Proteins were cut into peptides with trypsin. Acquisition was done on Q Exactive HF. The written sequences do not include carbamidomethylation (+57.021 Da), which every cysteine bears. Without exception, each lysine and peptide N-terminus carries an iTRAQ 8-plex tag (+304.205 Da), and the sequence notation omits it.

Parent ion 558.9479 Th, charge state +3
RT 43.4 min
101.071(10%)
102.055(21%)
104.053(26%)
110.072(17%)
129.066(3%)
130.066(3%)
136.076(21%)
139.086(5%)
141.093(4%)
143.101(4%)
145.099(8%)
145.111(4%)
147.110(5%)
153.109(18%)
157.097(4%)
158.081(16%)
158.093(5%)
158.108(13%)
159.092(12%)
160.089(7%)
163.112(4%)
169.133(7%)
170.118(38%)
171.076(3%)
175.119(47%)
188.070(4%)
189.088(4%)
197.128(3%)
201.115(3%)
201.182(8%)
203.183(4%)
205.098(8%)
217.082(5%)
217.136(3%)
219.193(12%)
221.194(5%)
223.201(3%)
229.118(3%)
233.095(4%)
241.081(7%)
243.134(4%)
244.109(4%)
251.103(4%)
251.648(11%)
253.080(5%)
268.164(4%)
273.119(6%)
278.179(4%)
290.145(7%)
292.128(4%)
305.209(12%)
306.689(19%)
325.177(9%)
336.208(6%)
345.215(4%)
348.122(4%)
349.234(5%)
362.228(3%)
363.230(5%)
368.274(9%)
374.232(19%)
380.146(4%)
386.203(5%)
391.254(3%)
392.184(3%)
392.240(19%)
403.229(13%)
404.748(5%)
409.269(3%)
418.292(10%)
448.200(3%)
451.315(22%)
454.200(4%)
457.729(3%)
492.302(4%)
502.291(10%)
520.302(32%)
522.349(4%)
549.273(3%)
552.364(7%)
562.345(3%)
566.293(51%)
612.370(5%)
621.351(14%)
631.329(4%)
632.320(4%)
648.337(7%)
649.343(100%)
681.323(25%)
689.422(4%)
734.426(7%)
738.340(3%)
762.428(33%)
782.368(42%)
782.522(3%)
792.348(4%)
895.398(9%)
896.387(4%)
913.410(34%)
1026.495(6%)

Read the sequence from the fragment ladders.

The precursor appears at m/z 558.9479 with charge 3+; its neutral mass is 1673.822 Da.

From the C-terminus, the y series, with water plus one proton (19.018) as its origin:
y1 175.119: +156.101 = R
y2 290.145: +115.026 = D
y3 403.229: +113.084 = L/I
y4 566.293: +163.064 = Y
y5 681.323: +115.030 = D
y6 782.368: +101.045 = T
y7 913.410: +131.042 = M
y8 1026.495: +113.085 = L/I
The gap from the last y ion to the whole peptide (MH+) is 648.33, which corresponds to residues not identified by this step

Start at 1.007 (a proton) and follow the b series from the N-terminus:
b1 392.240: +391.233 = S with the terminal +304.21
b2 520.302: +128.062 = Q
b3 649.343: +129.041 = E
b4 762.428: +113.085 = L/I

The peptide SQELMTDYLDR is the match, with a theoretical mass of 1673.824 Da. The masses do not tell L from I, so that choice is not read from the ladders.

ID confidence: secure, 99%
Peak assignments: {"101.071": "imm(Q)", "102.055": "imm(E)", "104.053": "imm(M)", "136.076": "imm(Y)", "158.093": "y1-NH3+", "175.119": "y1+", "189.088": "int. TD-CO", "205.098": "int. MT-CO", "217.082": "int. TD", "229.118": "int. LD", "233.095": "int. MT", "243.134": "int. EL", "273.119": "y2-NH3+", "290.145": "y2+", "348.122": "int. MTD", "380.146": "int. TDY", "386.203": "y3-NH3+", "392.184": "int. DYL", "392.240": "b1+", "403.229": "y3+", "448.200": "y7-H2O++", "492.302": "a2+", "502.291": "b2-H2O+", "520.302": "b2+", "549.273": "y4-NH3+", "566.293": "y4+", "621.351": "a3+", "631.329": "b3-H2O+", "632.320": "b3-NH3+", "649.343": "b3+", "681.323": "y5+", "762.428": "b4+", "782.368": "y6+", "895.398": "y7-H2O+", "896.387": "y7-NH3+", "913.410": "y7+", "1026.495": "y8+"}